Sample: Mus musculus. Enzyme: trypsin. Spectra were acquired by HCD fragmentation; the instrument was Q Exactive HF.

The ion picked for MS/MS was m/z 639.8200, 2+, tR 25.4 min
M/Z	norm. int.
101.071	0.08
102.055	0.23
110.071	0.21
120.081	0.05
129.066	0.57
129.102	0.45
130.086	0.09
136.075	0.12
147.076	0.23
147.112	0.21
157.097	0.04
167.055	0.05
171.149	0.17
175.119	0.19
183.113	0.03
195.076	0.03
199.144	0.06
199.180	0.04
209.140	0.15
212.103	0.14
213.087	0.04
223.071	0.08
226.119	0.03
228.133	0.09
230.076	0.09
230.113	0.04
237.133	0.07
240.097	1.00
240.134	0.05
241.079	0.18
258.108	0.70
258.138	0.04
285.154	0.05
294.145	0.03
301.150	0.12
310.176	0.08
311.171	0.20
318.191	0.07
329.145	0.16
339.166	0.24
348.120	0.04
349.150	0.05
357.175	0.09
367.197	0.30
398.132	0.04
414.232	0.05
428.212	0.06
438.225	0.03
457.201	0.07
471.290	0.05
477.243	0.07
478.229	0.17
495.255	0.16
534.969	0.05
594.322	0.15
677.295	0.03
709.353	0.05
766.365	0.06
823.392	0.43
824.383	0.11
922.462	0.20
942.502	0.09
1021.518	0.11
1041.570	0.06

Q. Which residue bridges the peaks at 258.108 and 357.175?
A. The residue mass of valine (V) is 99.068, which matches the gap of 99.067.

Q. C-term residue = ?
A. Lysine, i.e. K.

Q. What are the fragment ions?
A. Q immonium at 101.071; a1 at 102.055; y1-18 at 129.102; y1-17 at 130.086; Y immonium at 136.075; y1 at 147.112; VG internal at 157.097; VV-28 internal at 171.149; VV internal at 199.144; QV internal at 228.133; GGD internal at 230.076; a2 at 230.113; b2-18 at 240.097; b2-17 at 241.079; b2 at 258.108; VQG internal at 285.154; y2 at 310.176; VGGD internal at 329.145; b3-18 at 339.166; QGY internal at 349.150; b3 at 357.175; y3 at 367.197; y4-18 at 477.243; y4-17 at 478.229; y4 at 495.255; y5 at 594.322; y6 at 709.353; y7 at 766.365; y8 at 823.392; y9 at 922.462; y10 at 1021.518

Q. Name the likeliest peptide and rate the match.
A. EQVVGGDVQGYK [secure]

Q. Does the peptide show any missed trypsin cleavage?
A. Zero missed sites.